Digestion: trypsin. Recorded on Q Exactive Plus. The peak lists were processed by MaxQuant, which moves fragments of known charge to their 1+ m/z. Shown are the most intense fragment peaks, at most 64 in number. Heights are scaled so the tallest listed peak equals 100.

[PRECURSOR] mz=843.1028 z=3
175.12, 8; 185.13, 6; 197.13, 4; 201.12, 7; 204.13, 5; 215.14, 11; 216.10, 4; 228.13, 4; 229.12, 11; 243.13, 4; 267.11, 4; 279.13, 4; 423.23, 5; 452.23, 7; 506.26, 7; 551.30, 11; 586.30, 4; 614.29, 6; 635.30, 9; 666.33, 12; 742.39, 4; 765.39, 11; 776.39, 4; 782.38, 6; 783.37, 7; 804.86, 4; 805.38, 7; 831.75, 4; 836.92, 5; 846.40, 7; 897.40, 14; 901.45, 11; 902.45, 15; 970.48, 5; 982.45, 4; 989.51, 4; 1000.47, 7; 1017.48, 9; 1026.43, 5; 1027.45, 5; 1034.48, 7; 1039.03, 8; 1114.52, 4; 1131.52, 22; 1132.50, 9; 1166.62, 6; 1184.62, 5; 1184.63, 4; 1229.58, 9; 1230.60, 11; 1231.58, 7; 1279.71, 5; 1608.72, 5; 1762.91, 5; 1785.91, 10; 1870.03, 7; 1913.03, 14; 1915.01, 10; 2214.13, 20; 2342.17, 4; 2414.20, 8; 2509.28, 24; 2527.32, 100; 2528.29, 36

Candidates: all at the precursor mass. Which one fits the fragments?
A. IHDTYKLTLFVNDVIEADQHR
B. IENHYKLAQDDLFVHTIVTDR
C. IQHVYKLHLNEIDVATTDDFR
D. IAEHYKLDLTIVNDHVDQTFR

Option D. The counts of b and y ions that match are 2 for A, 3 for B, 2 for C and 20 for D.

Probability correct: 0.99
What each peak is:
y1	175.12
y3	423.23
y4	551.30
y5	666.33
y6	765.39
y7	902.45
y8	1017.48
y9	1131.52
y10	1230.60
y14^2+	836.92
y15	1785.91
y17^2+	1039.03
y18	2214.13
y20	2414.20
b2	185.13
b5	614.29
b6	742.39
b8	970.48
b10	1184.63
b15	1762.91
b10-H2O	1166.62
b11-H2O	1279.71
a5	586.30